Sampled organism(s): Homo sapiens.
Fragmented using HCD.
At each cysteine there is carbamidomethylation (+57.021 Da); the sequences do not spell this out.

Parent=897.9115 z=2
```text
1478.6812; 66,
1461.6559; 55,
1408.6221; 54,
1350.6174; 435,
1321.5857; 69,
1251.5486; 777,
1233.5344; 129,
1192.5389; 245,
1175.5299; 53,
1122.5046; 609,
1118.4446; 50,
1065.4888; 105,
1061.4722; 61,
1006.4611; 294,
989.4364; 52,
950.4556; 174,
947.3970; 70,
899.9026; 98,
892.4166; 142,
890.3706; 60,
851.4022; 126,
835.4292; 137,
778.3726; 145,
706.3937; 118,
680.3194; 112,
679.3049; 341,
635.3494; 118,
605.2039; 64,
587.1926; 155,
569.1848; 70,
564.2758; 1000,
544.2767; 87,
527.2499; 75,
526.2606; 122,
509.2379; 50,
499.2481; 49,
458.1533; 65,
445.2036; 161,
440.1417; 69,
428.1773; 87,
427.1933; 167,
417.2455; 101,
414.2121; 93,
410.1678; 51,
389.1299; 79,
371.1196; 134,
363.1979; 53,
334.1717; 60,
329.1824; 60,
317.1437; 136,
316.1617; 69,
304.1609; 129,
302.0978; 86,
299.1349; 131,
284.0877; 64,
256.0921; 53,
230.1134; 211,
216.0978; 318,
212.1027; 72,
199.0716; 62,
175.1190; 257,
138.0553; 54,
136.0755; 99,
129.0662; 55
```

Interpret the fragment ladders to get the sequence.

The precursor sits at m/z 897.9115 with charge 2+, so the neutral mass is 1793.808 Da.

Starting from water plus a proton (19.018), the y series reads from the C-terminus:
y1 175.1190: +156.1012 = R
y2 304.1609: +129.0419 = E
y3 417.2455: +113.0846 = L/I
y5 635.3494: +218.1039 = a gap consistent with A + F
y6 706.3937: +71.0443 = A
y7 835.4292: +129.0355 = E
y8 950.4556: +115.0264 = D
y9 1065.4888: +115.0332 = D
y10 1122.5046: +57.0158 = G
y11 1251.5486: +129.0440 = E
y12 1350.6174: +99.0688 = V
y13 1478.6812: +128.0638 = Q
Gap between the last y ion and the whole peptide (MH+): 316.13 = a gap consistent with C(+57.02) + R

For the b series, read from the N-terminus and start from a proton (1.007):
b2 216.0978: +215.0905 = a gap consistent with N + T, or Q + S
b3 317.1437: +101.0459 = T
b4 445.2036: +128.0599 = Q
b5 544.2767: +99.0731 = V

That gives <gap 215.0905>TQVEGDDEA<gap 218.1039>LER; these steps do not settle the rest. Each L may be isoleucine.

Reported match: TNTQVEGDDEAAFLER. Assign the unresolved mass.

215.0905: TN, 215.091 by calculation
218.1039: AF, 218.106 by calculation
The peptide's calculated mass is 1793.807 Da.

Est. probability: 0.99
Ions assigned: [(175.1190, "y1"), (304.1609, "y2"), (417.2455, "y3"), (635.3494, "y5"), (706.3937, "y6"), (835.4292, "y7"), (950.4556, "y8"), (1065.4888, "y9"), (1122.5046, "y10"), (1251.5486, "y11"), (1350.6174, "y12"), (1478.6812, "y13"), (216.0978, "b2"), (317.1437, "b3"), (445.2036, "b4"), (544.2767, "b5"), (1233.5344, "y11-H2O"), (1461.6559, "y13-NH3"), (199.0716, "b2-NH3"), (299.1349, "b3-H2O"), (427.1933, "b4-H2O"), (428.1773, "b4-NH3"), (526.2606, "b5-H2O"), (527.2499, "b5-NH3"), (212.1027, "internal TQ-H2O"), (230.1134, "internal TQ"), (284.0877, "internal EGD-H2O"), (302.0978, "internal EGD"), (329.1824, "internal TQV")]